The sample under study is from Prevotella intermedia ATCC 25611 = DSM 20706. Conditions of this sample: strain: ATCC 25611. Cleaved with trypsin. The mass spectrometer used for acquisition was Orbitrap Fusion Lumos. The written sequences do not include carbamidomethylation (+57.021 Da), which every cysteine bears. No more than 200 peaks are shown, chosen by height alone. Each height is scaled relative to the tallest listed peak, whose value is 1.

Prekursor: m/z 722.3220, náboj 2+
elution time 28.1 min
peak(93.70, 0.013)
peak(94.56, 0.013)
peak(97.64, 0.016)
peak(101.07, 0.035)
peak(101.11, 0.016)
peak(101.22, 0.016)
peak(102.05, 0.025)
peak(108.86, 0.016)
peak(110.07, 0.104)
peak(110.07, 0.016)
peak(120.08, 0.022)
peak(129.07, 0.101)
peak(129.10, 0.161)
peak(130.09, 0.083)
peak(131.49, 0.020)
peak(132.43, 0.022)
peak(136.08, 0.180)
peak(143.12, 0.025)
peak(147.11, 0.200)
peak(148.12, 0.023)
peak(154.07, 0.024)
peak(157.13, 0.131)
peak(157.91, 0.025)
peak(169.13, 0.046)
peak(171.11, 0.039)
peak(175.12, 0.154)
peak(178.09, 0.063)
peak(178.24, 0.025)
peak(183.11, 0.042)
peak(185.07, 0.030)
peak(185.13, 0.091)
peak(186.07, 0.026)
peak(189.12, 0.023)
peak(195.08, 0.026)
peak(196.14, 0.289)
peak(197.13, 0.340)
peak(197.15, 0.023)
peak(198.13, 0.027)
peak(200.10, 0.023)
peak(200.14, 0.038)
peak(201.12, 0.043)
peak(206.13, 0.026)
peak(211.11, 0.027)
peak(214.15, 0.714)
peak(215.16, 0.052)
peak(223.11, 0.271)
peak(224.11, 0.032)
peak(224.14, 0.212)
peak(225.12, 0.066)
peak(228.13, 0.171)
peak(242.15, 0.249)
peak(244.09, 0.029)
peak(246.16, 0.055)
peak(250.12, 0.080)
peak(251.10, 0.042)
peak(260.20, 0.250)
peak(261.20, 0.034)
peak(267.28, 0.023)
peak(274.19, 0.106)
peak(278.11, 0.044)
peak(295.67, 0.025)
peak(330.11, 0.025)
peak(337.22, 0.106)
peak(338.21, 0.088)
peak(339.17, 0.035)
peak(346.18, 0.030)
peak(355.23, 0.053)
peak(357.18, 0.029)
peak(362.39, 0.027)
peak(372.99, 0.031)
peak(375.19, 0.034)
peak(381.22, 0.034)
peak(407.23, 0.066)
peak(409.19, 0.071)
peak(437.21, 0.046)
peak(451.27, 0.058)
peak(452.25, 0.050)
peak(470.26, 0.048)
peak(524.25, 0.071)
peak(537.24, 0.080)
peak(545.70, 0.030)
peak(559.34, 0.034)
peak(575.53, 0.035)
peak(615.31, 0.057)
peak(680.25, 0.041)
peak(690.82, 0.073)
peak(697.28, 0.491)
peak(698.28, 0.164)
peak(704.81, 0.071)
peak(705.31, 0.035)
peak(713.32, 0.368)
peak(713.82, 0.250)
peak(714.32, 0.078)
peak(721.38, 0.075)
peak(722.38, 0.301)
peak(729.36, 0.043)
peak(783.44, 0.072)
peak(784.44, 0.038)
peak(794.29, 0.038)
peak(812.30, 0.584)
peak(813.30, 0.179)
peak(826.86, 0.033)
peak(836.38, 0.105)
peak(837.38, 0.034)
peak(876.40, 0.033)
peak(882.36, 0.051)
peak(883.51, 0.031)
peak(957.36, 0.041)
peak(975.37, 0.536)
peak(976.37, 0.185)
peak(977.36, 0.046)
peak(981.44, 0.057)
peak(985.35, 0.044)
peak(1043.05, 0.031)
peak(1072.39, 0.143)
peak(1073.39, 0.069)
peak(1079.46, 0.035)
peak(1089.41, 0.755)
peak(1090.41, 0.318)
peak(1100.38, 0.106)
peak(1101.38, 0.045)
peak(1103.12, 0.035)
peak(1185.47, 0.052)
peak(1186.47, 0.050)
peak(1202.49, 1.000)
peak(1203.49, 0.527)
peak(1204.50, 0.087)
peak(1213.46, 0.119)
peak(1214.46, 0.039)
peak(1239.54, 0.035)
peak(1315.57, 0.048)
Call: QILNYDCQM[Dioxidation]AR
Conf.: likely
Competing matches: QIINYDCQM[Dioxidation]AR - long shot
Fragment assignments under the best match: y1+ (175.12) | y2+ (246.16) | y3+ (409.19) | y4+ (537.24) | y5+ (697.28) | y6+ (812.30) | y7+ (975.37) | y8+ (1089.41) | y9+ (1202.49) | y10+ (1315.57) | b2+ (242.15) | b3+ (355.23) | y5-NH3+ (680.25) | y6-H2O+ (794.29) | y7-H2O+ (957.36) | y8-NH3+ (1072.39) | y9-NH3+ (1185.47) | b2-H2O+ (224.14) | b2-NH3+ (225.12) | b3-H2O+ (337.22) | b3-NH3+ (338.21) | b4-H2O+ (451.27) | b4-NH3+ (452.25) | b5-NH3+ (615.31) | b6-H2O+ (729.36) | a1+ (101.07) | a2+ (214.15) | prec-H2O++ (713.32) | internal-LN-CO (200.14) | internal-LN (228.13) | internal-NY-CO (250.12) | internal-NY (278.11) | imm Y (136.08) | a2+ M+1 (215.16) | y5+ M+1 (698.28) | prec-H2O++ M+1 (713.82) | prec-H2O++ M+2 (714.32) | y6+ M+1 (813.30) | y7+ M+1 (976.37) | y8-NH3+ M+1 (1073.39) | y8+ M+1 (1090.41) | y9-NH3+ M+1 (1186.47) | y9+ M+1 (1203.49) | y9+ M+2 (1204.50)